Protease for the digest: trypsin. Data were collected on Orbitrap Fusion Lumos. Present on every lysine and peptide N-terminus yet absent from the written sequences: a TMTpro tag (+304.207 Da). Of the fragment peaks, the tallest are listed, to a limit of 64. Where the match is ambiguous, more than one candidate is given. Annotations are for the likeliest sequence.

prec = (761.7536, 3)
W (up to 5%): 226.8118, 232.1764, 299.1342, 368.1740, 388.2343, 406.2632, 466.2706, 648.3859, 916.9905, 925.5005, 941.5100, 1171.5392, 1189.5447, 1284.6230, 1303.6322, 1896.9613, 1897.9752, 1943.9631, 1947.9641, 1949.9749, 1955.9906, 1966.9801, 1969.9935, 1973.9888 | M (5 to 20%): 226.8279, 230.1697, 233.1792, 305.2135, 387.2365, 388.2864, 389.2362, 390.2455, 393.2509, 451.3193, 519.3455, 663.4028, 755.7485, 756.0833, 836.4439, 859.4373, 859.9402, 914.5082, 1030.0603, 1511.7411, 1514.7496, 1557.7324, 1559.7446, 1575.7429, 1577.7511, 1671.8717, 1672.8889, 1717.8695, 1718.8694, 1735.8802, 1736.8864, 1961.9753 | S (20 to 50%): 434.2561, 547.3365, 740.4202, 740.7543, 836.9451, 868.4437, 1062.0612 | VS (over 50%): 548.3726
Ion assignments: 451.3193 -> y1, 548.3726 -> y2, 663.4028 -> y3, 925.5005 -> y13^2, 434.2561 -> b1, 547.3365 -> b2, 466.2706 -> b5^2, 1735.8802 -> b12, 868.4437 -> b12^2, 916.9905 -> y13-17^2, 914.5082 -> b5-17, 1671.8717 -> b12-64, 1717.8695 -> b12-18, 859.4373 -> b12-18^2, 406.2632 -> a1, 519.3455 -> a2, 740.4202 -> precursor-64^3, 755.7485 -> precursor-18^3, 756.0833 -> precursor-17^3, 305.2135 -> intact tag, 740.7543 -> precursor-64^3 M+1, 859.9402 -> b12-18^2 M+1, 1672.8889 -> b12-64 M+1, 1718.8694 -> b12-18 M+1, 1736.8864 -> b12 M+1
Proposed peptide: EIPMRPGQLFM[+15.9949]DPK
Est. probability: 0.80
Next best: EIPM[+15.9949]RPGQLFMDPK, 0.05
Same sequence; the site is what is uncertain.
Neutral mass: 2282.239 Da